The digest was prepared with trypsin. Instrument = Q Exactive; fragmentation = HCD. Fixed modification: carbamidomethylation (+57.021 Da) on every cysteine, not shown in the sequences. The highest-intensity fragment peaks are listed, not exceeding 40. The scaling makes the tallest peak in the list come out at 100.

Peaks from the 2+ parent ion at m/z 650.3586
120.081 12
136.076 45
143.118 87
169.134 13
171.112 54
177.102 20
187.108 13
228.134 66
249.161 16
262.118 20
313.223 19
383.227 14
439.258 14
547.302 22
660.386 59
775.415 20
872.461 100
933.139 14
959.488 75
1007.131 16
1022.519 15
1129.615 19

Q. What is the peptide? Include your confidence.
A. GLGLSPDLIVCR
Estimated confidence: 0.99

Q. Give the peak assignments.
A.
mz,ion
143.12,a2
171.11,b2
228.13,b3
439.26,int(PDLI)
547.30,y4
660.39,y5
775.42,y6
872.46,y7
959.49,y8
1129.62,y10

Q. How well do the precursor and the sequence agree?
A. The computed m/z is 650.3581; the error is therefore +0.8 ppm.

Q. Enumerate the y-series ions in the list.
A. y4, y5, y6, y7, y8 and y10.